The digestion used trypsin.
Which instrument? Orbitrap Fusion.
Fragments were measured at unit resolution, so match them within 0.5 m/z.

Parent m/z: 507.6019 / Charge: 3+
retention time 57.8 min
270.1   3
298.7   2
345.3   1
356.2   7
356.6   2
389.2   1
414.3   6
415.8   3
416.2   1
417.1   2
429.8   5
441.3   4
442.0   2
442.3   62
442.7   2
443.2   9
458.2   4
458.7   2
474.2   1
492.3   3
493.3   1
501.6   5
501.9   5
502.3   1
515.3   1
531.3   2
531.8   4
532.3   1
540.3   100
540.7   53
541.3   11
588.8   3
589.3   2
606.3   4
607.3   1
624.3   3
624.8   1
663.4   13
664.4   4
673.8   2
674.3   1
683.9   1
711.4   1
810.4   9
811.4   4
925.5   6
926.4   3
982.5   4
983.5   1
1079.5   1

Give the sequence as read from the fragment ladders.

Precursor m/z 507.6019 at 3+ works out to 1519.784 Da neutral mass.

Here is the y series, read from the C-terminus and starting from water plus a proton (19.018):
y ion 492.3: +473.3 = unidentified residues
y ion 606.3: +114.0 = N
y ion 663.4: +57.1 = G
y ion 810.4: +147.0 = F
y ion 925.5: +115.1 = D
y ion 982.5: +57.0 = G
y ion 1079.5: +97.0 = P
MH+ - last y ion: 441.3 = H with the terminal +304.21

What the steps support is [+304.2071]-HPGDFGN[473.3 Da]; they leave the rest open.

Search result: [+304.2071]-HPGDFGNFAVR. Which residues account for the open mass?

473.3 Da is FAVR, whose residues add up to 473.275.
The peptide's calculated mass is 1519.786 Da.

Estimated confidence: almost certain
Assignments: 492.3 y4, 606.3 y5 +N, 663.4 y6 +G, 810.4 y7 +F, 925.5 y8 +D, 982.5 y9 +G, 1079.5 y10 +P, 540.3 y10^2+, 442.3 b1 +[+304.2071]-H, 270.1 b2^2+ +P, 356.2 b4^2+ +GD, 429.8 b5^2+ +F, 458.2 b6^2+ +G, 588.8 b8^2+ +NF, 624.3 b9^2+ +A, 531.3 y10-18^2+, 414.3 a1, 607.3 y5 M+1, 664.4 y6 M+1, 811.4 y7 M+1, 926.4 y8 M+1, 983.5 y9 M+1